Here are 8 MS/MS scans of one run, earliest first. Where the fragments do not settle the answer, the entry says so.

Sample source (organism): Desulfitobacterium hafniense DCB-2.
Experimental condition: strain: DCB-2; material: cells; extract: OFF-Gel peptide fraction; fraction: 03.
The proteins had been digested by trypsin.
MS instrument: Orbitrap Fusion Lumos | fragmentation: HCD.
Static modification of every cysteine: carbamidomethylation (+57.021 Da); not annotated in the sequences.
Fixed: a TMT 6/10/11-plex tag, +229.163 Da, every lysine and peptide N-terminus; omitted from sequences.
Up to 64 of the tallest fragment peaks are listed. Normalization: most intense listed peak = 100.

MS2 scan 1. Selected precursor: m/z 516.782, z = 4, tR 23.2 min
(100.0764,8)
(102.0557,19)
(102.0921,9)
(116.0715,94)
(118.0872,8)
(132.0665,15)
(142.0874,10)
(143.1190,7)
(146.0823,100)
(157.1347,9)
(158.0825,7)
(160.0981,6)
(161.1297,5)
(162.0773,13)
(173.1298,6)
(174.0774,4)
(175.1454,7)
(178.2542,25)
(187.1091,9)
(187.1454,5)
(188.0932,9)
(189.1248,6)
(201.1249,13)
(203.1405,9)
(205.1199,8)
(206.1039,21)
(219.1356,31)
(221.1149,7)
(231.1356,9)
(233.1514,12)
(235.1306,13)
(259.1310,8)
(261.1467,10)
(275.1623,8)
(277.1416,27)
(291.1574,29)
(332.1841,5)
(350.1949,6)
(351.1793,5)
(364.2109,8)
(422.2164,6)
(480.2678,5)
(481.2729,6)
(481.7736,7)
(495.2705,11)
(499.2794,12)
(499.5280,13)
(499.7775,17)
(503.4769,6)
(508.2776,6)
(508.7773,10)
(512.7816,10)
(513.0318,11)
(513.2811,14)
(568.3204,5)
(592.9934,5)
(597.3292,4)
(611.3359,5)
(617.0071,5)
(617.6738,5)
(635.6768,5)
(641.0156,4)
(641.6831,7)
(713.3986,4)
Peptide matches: unknown

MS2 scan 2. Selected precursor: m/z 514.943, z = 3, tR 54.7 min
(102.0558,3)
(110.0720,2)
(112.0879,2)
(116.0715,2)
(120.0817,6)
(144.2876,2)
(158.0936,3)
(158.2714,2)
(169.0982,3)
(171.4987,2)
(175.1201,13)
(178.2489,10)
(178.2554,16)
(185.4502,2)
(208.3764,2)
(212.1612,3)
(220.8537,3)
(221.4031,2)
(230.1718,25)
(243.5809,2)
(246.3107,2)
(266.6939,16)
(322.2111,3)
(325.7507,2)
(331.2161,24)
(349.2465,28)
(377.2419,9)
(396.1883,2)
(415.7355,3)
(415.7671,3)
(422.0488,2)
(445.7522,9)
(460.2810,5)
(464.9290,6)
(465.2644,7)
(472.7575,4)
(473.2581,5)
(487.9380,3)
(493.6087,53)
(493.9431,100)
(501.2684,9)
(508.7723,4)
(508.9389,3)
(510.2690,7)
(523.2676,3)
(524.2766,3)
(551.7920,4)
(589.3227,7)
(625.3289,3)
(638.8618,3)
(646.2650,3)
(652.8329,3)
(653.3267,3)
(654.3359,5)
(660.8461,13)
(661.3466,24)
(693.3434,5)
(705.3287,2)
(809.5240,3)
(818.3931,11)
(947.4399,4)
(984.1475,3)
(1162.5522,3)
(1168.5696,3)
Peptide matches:
- FM[Oxidation]ENDEKR: 0.70
What each peak is: 102.06 imm. E | 112.09 imm. R-NH3 | 120.08 imm. F | 158.09 y1-NH3 | 175.12 y1 | 230.17 cleaved tag | 266.69 y2^2+ | 322.21 y3-H2O^2+ | 331.22 y3^2+ | 349.25 a1 | 377.24 b1 | 445.75 y5^2+ | 460.28 b2-CH4SO | 493.61 prec-CH4SO^3+ | 501.27 y6-H2O^2+ | 508.94 prec-H2O^3+ | 510.27 y6^2+ | 524.28 b2 | 589.32 b3-CH4SO | 625.33 a3 | 653.33 b3 | 818.39 b5-CH4SO | 947.44 b6-CH4SO

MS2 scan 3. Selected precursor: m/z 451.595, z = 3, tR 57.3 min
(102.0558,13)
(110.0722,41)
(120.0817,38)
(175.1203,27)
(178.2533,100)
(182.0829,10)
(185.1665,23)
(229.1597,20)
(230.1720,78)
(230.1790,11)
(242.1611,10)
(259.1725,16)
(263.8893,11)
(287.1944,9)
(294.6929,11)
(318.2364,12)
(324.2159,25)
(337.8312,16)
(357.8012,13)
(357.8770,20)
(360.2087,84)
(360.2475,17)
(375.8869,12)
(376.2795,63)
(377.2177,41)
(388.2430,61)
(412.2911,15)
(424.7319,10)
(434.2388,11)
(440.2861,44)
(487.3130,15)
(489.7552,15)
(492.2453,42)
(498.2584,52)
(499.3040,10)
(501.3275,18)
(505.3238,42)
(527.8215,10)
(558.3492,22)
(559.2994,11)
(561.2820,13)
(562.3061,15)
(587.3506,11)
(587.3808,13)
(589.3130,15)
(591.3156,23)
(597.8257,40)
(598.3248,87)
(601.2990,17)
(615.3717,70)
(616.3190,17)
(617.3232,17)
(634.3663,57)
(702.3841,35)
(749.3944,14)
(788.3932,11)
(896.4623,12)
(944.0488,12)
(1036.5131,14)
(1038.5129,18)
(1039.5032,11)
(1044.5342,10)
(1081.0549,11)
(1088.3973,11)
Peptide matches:
- ARFDEEK: 0.90
Modifications: only the fixed ones | Bond coverage: 5 of 6 | Protein: Polyphosphate kinase (ppk, B8FS05)
What each peak is: 102.06 imm. E | 120.08 imm. F | 229.16 b2^2+ | 230.17 cleaved tag | 360.21 b4^2+ | 376.28 y1 | 424.73 b5^2+ | 440.29 b2-NH3 | 487.31 y2-H2O | 505.32 y2 | 587.35 b3-NH3 | 634.37 y3 | 702.38 b4-NH3 | 749.39 y4 | 896.46 y5

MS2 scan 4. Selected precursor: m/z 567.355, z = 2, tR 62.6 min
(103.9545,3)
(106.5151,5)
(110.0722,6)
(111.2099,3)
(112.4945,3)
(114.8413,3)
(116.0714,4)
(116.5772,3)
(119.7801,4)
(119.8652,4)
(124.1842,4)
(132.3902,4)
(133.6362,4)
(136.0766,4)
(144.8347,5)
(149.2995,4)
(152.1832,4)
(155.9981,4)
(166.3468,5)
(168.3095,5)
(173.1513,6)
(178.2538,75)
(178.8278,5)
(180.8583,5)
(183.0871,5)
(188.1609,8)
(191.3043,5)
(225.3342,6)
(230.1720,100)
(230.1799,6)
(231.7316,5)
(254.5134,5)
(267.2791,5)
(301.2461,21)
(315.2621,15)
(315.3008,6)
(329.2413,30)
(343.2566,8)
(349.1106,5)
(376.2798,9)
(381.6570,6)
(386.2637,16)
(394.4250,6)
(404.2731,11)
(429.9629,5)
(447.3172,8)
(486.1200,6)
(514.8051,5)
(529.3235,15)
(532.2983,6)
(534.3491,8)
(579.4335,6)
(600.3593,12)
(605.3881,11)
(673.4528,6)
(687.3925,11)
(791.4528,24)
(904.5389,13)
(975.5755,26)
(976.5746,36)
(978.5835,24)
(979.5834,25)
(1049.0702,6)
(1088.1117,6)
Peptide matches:
- LGEASAK: 0.60
What each peak is: 230.17 cleaved tag | 315.26 a1 | 343.26 b1 | 376.28 y1 | 447.32 y2 | 529.32 b3 | 534.35 y3 | 600.36 b4 | 605.39 y4 | 687.39 b5 | 791.45 y6

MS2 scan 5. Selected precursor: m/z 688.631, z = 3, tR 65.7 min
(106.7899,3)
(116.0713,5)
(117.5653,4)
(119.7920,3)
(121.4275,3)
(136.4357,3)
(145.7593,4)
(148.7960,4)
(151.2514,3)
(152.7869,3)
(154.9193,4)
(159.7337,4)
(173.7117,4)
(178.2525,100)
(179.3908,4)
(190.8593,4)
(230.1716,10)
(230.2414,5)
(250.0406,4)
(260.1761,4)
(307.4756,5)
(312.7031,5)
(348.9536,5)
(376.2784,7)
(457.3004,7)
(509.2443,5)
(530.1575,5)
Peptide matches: no peptide assigned

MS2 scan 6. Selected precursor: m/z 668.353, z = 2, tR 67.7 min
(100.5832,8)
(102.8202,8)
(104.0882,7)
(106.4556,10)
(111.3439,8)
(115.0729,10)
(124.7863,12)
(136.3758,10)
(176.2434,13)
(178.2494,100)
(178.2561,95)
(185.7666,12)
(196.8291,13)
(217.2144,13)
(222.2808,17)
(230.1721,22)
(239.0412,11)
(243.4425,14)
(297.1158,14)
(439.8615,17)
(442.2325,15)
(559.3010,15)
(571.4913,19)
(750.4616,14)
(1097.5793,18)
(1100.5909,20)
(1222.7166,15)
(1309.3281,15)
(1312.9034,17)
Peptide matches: unknown

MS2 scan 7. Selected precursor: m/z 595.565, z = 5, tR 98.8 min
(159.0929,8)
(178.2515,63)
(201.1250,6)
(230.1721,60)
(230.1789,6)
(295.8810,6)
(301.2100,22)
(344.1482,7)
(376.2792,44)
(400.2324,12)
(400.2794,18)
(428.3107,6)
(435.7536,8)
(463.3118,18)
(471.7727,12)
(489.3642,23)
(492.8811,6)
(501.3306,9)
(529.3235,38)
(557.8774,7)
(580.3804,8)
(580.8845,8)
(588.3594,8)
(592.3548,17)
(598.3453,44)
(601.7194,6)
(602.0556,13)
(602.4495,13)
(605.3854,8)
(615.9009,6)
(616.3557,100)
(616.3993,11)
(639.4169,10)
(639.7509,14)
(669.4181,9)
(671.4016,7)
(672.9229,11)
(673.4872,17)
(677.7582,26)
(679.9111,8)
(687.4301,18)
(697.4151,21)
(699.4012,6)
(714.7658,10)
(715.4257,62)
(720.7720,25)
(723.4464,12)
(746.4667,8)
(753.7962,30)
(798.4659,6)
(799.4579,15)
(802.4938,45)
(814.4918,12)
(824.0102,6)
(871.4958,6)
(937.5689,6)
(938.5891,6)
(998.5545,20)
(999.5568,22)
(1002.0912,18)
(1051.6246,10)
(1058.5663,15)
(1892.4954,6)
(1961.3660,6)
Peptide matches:
- AVESVVEDIKTNAKPIESK: 0.99
Modifications: only the fixed ones | Bond coverage: 17 of 18 | Protein: Chaperonin GroEL (groEL, B8FNT7)
What each peak is: 230.17 cleaved tag | 301.21 b1 | 344.15 internal-VED | 376.28 y1 | 400.28 b2 | 463.31 y2 | 501.33 a3 | 529.32 b3 | 580.38 y6^2+ | 580.88 y6^2+ iso1 | 588.36 a4 | 592.35 y3 | 598.35 b4-H2O | 601.72 y10^3+ | 615.90 y7^2+ | 616.36 b4 | 639.42 y11^3+ | 639.75 y11^3+ iso1 | 672.92 y8^2+ | 677.76 y12^3+ | 687.43 y4-H2O | 697.42 b5-H2O | 715.43 b5 | 720.77 y13^3+ | 723.45 y9^2+ | 753.80 y14^3+ | 802.49 y5 | 814.49 b6 | 1058.57 b8

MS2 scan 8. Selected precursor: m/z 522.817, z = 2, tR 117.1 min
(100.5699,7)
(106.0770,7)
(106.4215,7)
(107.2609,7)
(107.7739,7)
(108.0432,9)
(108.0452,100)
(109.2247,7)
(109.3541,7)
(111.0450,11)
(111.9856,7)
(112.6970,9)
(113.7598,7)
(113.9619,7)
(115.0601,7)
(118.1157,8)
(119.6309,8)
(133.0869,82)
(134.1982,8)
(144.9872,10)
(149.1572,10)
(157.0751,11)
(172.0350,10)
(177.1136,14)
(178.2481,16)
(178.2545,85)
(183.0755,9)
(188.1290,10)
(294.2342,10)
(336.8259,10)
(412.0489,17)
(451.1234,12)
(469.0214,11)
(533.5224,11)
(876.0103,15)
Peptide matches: unassigned